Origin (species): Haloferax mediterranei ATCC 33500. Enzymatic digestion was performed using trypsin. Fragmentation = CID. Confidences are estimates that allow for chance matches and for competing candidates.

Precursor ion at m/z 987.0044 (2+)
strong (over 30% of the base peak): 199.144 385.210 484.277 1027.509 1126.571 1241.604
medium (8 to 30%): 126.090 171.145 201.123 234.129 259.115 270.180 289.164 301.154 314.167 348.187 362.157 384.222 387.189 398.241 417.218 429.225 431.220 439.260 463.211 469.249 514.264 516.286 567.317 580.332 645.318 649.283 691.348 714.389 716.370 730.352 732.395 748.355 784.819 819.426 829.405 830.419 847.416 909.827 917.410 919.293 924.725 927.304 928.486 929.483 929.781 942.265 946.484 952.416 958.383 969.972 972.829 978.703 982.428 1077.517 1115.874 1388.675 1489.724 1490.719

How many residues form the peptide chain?
It has 18 residues.

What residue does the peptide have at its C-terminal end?
Arginine, R.

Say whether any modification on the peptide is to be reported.
No, none.

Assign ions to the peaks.
y2 +NR 289.164
y3 +Q 417.218
y4 +V 516.286
y6 +AE 716.370
y9 +PDV 1027.509
y9^2 514.264
y10 +V 1126.571
y11 +D 1241.604
y12 +F 1388.675
y13 +T 1489.724
b2 +VV 199.144
b3 +A 270.180
b4 +D 385.210
b5 +V 484.277
b7 +TF 732.395
b8 +D 847.416
b9 +V 946.484
b6-H2O 567.317
b7-H2O 714.389
b8-H2O 829.405
b9-H2O 928.486
a8 819.426
int. VT 201.123
int. ADVT 387.189
b9-H2O isotope 929.483
y13 isotope 1490.719

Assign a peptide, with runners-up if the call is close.
VVADVTFDVPDVAEVQNR
Confidence in the match: 0.99
Alternatives: nothing close

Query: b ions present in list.
b2, b3, b4, b5, b7, b8 and b9.